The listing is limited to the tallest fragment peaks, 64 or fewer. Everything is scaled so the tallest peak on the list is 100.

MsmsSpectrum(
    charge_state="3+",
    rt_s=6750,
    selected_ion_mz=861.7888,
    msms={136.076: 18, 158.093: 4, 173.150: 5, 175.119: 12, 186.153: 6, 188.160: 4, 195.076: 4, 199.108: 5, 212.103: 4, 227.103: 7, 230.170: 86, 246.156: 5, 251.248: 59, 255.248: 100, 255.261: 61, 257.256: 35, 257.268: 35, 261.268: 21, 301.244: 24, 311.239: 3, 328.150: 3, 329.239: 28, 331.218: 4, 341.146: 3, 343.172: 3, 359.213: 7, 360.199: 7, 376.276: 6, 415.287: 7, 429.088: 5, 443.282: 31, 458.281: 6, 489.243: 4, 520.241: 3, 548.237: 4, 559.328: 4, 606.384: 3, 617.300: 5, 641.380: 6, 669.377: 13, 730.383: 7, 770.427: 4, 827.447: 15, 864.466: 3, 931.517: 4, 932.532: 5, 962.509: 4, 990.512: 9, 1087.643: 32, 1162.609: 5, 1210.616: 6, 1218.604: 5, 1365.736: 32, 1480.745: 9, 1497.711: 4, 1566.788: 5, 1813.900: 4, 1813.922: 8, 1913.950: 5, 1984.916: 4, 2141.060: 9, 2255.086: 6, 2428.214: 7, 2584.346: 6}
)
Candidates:
1. [+229.1629]-VNPETGYIDYDK[+229.1629]LQENAR	confident, 99%
Mods: a TMT 6/10/11-plex tag on the N-terminus and a TMT 6/10/11-plex tag on K12; Formula: C108[13C]8H181N27[15N]2O37; Monoisotopic mass: 2582.3382 Da; Precursor mass error: +2.5 ppm; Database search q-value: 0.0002; Protein's organism: Cyprinodon variegatus; Order not shown by the fragments: P3-E4, I8-D9, Y10-D11
Assignments: y1 175.12, y2 246.16, y3 360.20, y4 489.24, y5 617.30, y6 730.38, y7 1087.64, y9 1365.74, y13 1813.92, y16 2141.06, b1 329.24, b2 443.28, b4 669.38, b5 770.43, b6 827.45, b7 990.51, y1-NH3 158.09, y3-NH3 343.17, a1 301.24, a2 415.29, a4 641.38, a7 962.51, internal PET 328.15, internal NPE 341.15, internal PETGY 548.24, Y immonium 136.08, tag ion 230.17

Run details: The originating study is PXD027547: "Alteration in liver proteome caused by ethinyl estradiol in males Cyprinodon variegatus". Sample organism: Cyprinodon variegatus. Sample details: run type: fraction series; material: liver; sex: male; TMT mix: 5 ethinyl estradiol 100 ng/L pools and 5 solvent control (DMSO) pools; time: 7 days exposure. Digestion was done with trypsin. Data were collected on LTQ Orbitrap Elite.